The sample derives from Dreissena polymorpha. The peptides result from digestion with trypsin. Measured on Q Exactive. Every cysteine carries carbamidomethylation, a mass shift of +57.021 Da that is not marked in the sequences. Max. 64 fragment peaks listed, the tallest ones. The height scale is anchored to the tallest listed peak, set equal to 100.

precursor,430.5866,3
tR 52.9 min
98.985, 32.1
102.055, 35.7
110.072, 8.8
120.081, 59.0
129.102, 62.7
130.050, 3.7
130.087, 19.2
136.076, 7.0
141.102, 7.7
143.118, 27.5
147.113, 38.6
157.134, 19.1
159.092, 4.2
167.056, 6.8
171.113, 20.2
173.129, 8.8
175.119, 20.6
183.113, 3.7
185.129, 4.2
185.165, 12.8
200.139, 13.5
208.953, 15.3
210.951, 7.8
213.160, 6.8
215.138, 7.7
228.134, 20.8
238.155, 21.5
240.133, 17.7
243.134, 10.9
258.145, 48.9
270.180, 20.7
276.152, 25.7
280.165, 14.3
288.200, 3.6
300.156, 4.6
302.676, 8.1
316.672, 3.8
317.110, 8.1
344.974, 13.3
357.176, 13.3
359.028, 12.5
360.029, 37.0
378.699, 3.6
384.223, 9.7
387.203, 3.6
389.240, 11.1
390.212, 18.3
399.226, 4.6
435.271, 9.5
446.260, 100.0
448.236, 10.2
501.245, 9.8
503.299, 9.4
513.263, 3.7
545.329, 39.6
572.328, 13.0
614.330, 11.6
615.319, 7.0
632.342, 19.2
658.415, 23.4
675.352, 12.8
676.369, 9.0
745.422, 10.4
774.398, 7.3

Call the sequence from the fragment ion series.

From precursor m/z 430.5866 and charge 3+, the neutral mass comes to 1288.738 Da.

y series | from C-terminus | start H2O + H+ (19.018):
y1 147.113: +128.095 = K
y2 276.152: +129.039 = E
y3 389.240: +113.088 = L/I
y4 446.260: +57.020 = G
y5 545.329: +99.069 = V
y6 658.415: +113.086 = L/I
End of the y ladder to MH+: 631.33 = a gap (residues unknown)

b ladder, starting at 1.007 for a proton, read from the N-terminus:
b? 390.212: +389.205 = a gap (residues unknown)
b? 503.299: +113.087 = L/I
b? 632.342: +129.043 = E
b? 745.422: +113.080 = L/I

Partial sequence: {389.205}LELVGLEK. Any L could be I.

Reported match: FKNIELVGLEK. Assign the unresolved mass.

389.205 Da is FKN, whose residues add up to 389.206.
Its calculated mass is 1288.739 Da, and the precursor gives 1288.738.

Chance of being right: 99%
Assigned peaks:
446.260 y4
129.102 y1-H2O
120.081 immonium F
258.145 y2-H2O
545.329 y5
147.113 y1
102.055 immonium E
143.118 GL-CO internal
276.152 y2
658.415 y6
228.134 NI internal
270.180 LVG internal
171.113 GL internal
130.087 y1-NH3
632.342 b5
390.212 b3
200.139 NI-CO internal
357.176 NIE internal
572.328 b10²⁺
185.165 LV-CO internal
614.330 b5-H2O
389.240 y3
243.134 IE internal
745.422 b6
503.299 b4
215.138 IE-CO internal
615.319 b5-NH3
213.160 LV internal
300.156 GLE internal
399.226 ELVG internal
316.672 b5²⁺